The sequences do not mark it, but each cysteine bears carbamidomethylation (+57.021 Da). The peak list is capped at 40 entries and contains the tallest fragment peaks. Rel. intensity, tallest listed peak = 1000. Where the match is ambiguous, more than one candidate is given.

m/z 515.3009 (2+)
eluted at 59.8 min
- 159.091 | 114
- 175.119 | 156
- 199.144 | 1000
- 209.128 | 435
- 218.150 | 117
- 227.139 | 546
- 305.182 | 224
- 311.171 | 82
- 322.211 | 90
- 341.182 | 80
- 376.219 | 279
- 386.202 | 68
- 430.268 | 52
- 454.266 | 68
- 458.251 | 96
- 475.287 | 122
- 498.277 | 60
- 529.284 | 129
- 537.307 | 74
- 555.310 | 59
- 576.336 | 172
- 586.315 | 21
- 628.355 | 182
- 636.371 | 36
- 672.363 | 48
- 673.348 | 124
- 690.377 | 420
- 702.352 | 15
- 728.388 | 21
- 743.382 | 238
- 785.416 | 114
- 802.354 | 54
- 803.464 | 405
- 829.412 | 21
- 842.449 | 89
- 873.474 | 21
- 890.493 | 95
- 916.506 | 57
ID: [Delta:H(2)C(2)]-ISLNTVASAK
Assignment confidence: 90%
PTMs: an acetaldehyde adduct on the N-terminus | Theoretical neutral mass: 1028.5866 Da | Precursor error: +0.6 ppm | Share of listed intensity explained: 74% | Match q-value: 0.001 | Neutral mass: 1028.587 Da | Stretches of unproven order: A9-K10
What each peak is:
218.150 y2 +AK
305.182 y3 +S
376.219 y4 +A
475.287 y5 +V
576.336 y6 +T
690.377 y7 +N
803.464 y8 +L
890.493 y9 +S
227.139 b2 +[Delta:H(2)C(2)]-IS
454.266 b4 +LN
555.310 b5 +T
672.363 y7-H2O
673.348 y7-NH3
873.474 y9-NH3
209.128 b2-H2O
322.211 b3-H2O
537.307 b5-H2O
636.371 b6-H2O
199.144 a2
386.202 int NTVA

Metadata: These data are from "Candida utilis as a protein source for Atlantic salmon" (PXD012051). The sample was sourced from Salmo salar. Recorded for this sample: material: blood plasma. The proteins were cleaved with trypsin. The instrument was Q Exactive.